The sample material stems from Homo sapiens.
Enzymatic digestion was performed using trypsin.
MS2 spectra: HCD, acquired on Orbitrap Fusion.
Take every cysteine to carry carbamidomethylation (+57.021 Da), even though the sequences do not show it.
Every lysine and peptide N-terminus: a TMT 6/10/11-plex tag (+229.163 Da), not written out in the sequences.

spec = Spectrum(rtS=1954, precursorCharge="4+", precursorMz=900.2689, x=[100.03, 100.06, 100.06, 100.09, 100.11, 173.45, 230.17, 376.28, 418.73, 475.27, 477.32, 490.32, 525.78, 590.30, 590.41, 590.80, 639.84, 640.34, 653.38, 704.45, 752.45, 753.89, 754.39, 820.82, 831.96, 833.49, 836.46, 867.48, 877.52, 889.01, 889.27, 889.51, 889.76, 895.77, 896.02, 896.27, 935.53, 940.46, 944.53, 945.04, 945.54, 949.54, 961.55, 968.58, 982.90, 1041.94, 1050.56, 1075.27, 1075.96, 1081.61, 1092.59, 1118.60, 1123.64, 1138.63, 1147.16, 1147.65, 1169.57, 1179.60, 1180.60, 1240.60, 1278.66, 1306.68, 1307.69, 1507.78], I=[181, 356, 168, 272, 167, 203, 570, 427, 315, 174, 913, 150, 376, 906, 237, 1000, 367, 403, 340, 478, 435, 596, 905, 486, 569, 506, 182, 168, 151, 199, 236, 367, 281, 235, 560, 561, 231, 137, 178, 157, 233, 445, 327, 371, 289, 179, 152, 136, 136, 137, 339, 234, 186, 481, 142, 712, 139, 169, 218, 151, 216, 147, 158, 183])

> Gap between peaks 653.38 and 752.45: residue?
Observed difference: 99.07. Matching residue: valine (V). Residue mass: 99.07.

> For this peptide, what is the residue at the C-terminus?
K, lysine.

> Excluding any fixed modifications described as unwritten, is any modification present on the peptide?
Modifications to report: none.

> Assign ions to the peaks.
y1 +K at 376.28, y2 +N at 490.32, y3 +Y at 653.38, y4 +V at 752.45, y5 +D at 867.48, y7 +LT at 1081.61, y8 +G at 1138.63, y13++ at 968.58, y16++ +LED at 1147.16, y22+++ at 1041.94, b3 +GST at 475.27, b12++ at 831.96, b14++ +LI at 945.04, b17+++ +VKD at 820.82, b19+++ +GL at 877.52, b21+++ +TD at 949.54, prec-H2O++++ at 895.77, prec-NH3++++ at 896.02, cleaved tag at 230.17, prec-NH3++++ iso1 at 896.27, b14++ iso1 at 945.54

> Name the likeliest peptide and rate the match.
GSTPYGGVKLEDLIVKDGLTDVYNK (high, 99%)

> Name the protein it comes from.
Acetyl-CoA acetyltransferase, mitochondrial (ACAT1, P24752), residues 166 to 190.

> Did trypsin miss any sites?
The sequence shows 2: after K9 and K16.

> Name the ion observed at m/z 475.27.
The peak at m/z 475.27 comes from b3, that is, the first 3 residues (GST), charge 1+.